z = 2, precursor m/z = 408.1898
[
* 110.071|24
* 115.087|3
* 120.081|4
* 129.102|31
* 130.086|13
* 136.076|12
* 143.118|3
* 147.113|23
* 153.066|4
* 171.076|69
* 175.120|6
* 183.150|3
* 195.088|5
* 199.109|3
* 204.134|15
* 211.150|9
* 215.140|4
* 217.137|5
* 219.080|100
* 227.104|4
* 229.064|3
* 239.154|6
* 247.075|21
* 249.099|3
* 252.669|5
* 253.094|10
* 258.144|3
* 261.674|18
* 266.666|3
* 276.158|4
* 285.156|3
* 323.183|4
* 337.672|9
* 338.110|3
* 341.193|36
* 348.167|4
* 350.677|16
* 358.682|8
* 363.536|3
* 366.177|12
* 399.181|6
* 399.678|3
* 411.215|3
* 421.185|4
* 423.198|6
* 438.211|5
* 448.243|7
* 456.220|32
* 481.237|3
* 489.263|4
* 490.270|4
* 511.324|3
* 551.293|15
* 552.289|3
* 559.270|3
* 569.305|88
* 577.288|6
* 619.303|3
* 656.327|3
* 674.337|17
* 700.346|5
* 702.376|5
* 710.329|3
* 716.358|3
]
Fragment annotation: 147.113 is y1 +K, 204.134 is y2 +G, 341.193 is y3 +H, 456.220 is y4 +D, 569.305 is y5 +L, 285.156 is y5++, 700.346 is y6 +M, 350.677 is y6++, 247.075 is b2 +DM, 129.102 is y1-H2O, 130.086 is y1-NH3, 323.183 is y3-H2O, 438.211 is y4-H2O, 551.293 is y5-H2O, 229.064 is b2-H2O, 219.080 is a2, 399.181 is precursor-H2O++, 399.678 is precursor-NH3++, 195.088 is internal HG, 253.094 is internal DH, 366.177 is internal LDH, 423.198 is internal LDHG, 110.071 is imm. H
Proposed peptides:
1. DMLDHGK - 99%
PTMs: none | Molecular formula: C33H54N10O12S | Mass error: +0.9 ppm | Share of listed intensity explained: 64% | Bond coverage: 6 of 6 | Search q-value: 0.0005 | Residues whose order the peaks leave open: none

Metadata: The material is from Mus musculus. The study asks how loss of TNFα in muscle affects myoblast differentiation and which proteins in the TNFα pathway change. Primary myoblasts from floxed control and TNFα conditional knockout mice were differentiated for 2 days, and their nuclear and cytoplasmic proteins were profiled separately. The sample: material: primary myoblasts; genotype: floxed control (Tnf flox); time: 2 days differentiation; extract: cytoplasmic protein fraction. Enzyme: trypsin. These are HCD spectra acquired on Orbitrap Exploris 480.